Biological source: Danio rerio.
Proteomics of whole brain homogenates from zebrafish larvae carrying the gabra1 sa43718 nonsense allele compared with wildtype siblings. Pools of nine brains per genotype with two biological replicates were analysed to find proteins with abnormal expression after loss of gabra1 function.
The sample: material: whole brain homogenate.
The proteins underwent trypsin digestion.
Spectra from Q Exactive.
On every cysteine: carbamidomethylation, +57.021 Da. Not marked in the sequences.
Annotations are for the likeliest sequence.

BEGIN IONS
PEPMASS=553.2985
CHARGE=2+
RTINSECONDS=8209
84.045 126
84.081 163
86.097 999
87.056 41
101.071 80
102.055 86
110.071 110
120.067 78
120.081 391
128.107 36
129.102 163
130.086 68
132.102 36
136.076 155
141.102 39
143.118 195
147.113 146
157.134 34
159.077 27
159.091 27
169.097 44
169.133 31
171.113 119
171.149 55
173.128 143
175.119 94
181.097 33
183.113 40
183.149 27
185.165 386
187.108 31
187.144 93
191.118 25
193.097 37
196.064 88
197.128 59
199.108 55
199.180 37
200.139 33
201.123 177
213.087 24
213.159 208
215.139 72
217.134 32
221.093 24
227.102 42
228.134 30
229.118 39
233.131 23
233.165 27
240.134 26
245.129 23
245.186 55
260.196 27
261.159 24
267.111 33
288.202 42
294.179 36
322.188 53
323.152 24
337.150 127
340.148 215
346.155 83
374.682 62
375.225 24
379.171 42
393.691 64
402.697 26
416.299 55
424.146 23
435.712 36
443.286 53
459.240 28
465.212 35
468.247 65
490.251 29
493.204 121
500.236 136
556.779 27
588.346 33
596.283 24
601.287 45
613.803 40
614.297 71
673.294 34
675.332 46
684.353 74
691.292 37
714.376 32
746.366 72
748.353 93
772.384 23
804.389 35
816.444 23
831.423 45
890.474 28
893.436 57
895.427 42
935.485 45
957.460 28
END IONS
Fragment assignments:
147.113,y1 +K
375.225,y3 +ID
490.251,y4 +D
675.332,y6 +GQ
746.366,y7 +A
893.436,y8 +F
213.159,b2 +VL
129.102,y1-18
130.086,y1-17
601.287,y5-17
185.165,a2
84.045,Imm-Q-17
84.081,Imm-K-17
86.097,Imm-L/I
101.071,Imm-Q
120.081,Imm-F
Proposed peptide: VLFAGQDIDK - 0.99
PTMs: none
Molecular formula: C50H80N12O16
Calculated mass: 1104.5815 Da
Precursor mass error: +0.8 ppm
Bond coverage: 6 of 9
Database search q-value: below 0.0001
Source protein: Filamin-C isoform X1 (flnca, A0AC58IZ27)
Protein's organism: Danio rerio
Residues whose order the peaks leave open: V1-L2, G5-Q6, I8-D9